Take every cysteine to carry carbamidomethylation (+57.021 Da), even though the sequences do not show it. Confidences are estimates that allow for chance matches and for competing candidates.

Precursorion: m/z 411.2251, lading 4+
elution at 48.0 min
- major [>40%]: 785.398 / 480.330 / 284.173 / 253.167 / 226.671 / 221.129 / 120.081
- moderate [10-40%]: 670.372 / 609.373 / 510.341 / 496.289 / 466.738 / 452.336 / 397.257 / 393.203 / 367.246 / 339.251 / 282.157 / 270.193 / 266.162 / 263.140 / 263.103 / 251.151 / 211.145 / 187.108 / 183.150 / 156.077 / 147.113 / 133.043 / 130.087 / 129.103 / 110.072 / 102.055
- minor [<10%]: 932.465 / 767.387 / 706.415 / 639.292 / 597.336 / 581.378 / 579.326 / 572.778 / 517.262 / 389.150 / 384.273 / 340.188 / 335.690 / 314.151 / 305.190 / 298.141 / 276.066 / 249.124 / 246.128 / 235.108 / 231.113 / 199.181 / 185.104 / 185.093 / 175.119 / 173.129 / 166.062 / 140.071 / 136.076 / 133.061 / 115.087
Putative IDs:
  IRPIETFDCLIHK (confident, 99%)
Modified residues: only the fixed ones | Chemical formula: C74H120N20O20S | Theoretical neutral mass: 1640.8708 Da | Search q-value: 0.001 | Termini: one end was not made by the enzyme
Labelled peaks: {"Imm-E": 102.055, "Imm-H": 110.072, "Imm-F": 120.081, "y1-H2O": 129.103, "y1-NH3": 130.087, "Imm-C(cam)": 133.043, "y1": 147.113, "b3-H2O(2+)": 175.119, "PI-CO internal": 183.150, "PI internal": 211.145, "TF-CO internal": 221.129, "TF-H2O internal": 231.113, "FD-CO internal": 235.108, "TF internal": 249.124, "IH internal": 251.151, "b2-NH3": 253.167, "FD internal": 263.103, "y2-H2O": 266.162, "b2": 270.193, "DC internal": 276.066, "y2": 284.173, "b5(2+)": 305.190, "y5(2+)": 335.690, "a3": 339.251, "PIE internal": 340.188, "b3": 367.246, "DCL internal": 389.150, "y6(2+)": 393.203, "y3": 397.257, "a4": 452.336, "y7(2+)": 466.738, "b4": 480.330, "RPIE internal": 496.289, "y4": 510.341, "y8(2+)": 517.262, "y9-H2O(2+)": 572.778, "a5": 581.378, "b5": 609.373, "y5": 670.372, "y6-H2O": 767.387, "y6": 785.398, "y7": 932.465}

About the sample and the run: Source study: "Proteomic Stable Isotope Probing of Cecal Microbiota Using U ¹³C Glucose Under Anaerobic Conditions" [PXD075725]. Sample details: organism: mouse cecal microbiota; treatment: 100% U-13C glucose labelling; medium: deoxygenated M9 medium with 0.3 g/L sodium thioglycolate; setting: anaerobic incubation. Digestion protease: trypsin. The peptide ions were fragmented by HCD; the mass spectrometer was Orbitrap Fusion Lumos.